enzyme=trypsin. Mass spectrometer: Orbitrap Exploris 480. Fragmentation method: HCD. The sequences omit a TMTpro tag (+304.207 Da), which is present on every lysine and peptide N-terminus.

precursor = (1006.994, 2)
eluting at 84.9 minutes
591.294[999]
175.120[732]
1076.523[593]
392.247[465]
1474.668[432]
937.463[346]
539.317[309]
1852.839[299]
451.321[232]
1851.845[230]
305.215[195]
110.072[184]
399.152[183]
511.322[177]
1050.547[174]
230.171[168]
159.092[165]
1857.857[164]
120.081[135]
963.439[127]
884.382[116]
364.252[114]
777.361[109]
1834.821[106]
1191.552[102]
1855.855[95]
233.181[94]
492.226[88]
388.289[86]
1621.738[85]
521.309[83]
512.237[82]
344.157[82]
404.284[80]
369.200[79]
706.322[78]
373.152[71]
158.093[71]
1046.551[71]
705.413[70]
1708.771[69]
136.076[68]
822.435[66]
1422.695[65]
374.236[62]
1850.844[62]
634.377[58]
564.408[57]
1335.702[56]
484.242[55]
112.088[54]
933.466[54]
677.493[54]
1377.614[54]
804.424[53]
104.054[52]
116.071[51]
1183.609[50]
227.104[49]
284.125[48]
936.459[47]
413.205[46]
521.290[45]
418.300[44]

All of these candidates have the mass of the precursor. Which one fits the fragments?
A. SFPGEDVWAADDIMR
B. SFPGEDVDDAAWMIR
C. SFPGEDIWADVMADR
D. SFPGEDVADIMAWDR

Candidate C.

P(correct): 0.99
Ion assignments:
- imm(M), 104.054
- imm(R-NH3), 112.088
- imm(F), 120.081
- y1-NH3, 158.093
- imm(W), 159.092
- y1, 175.120
- int. PGE, 284.125
- cleaved tag, 305.215
- y3-NH3, 344.157
- a1, 364.252
- int. WAD, 373.152
- b1, 392.247
- int. PGED, 399.152
- y4, 492.226
- a2, 511.322
- int. PGEDI, 512.237
- b2-H2O, 521.309
- b2, 539.317
- y5, 591.294
- y6, 706.322
- y7, 777.361
- b5-H2O, 804.424
- b5, 822.435
- b6, 937.463
- y8, 963.439
- b7, 1050.547
- y9, 1076.523
- y10, 1191.552
- y12, 1377.614
- b10, 1422.695
- y13, 1474.668
- y14, 1621.738